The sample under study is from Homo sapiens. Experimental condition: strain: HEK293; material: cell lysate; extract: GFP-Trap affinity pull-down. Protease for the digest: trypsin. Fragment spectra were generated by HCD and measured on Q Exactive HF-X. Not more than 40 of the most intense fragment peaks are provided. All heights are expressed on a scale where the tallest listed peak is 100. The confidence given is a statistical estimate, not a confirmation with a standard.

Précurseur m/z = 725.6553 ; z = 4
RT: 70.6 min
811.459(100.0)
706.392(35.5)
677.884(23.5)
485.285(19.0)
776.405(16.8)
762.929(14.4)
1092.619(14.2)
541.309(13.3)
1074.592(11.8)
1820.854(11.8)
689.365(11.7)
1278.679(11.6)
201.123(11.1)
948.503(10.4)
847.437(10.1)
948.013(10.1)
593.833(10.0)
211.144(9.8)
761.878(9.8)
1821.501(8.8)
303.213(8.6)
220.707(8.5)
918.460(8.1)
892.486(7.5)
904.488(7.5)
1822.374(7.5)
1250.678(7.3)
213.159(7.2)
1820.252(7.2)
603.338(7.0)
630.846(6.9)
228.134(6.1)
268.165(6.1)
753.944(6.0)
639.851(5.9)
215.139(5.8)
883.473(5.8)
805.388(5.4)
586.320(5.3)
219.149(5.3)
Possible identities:
1. AVRPGSGGPLLSWPLGPAPPPRPPQLER - 90%
PTMs: none | Chemical formula: C133H211N39O34 | Calculated mass: 2898.5981 Da | Mass error: -2.1 ppm | Matched intensity: 63% | Bond coverage: 8 of 27 | Taxon: Homo sapiens
Peak labels: y15(2+) (811.459) | y13(2+) (706.392) | y12(2+) (677.884) | y14(2+) (762.929) | b12 (1092.619) | y15(3+) (541.309) | b12-H2O (1074.592) | b13 (1278.679) | internal-LS (201.123) | y17(2+) (948.013) | y10(2+) (593.833) | internal-PL (211.144) | b10 (892.486) | y16(2+) (904.488) | y16(3+) (603.338) | b13-H2O(2+) (630.846) | internal-GPL (268.165) | y14-H2O(2+) (753.944) | b13(2+) (639.851)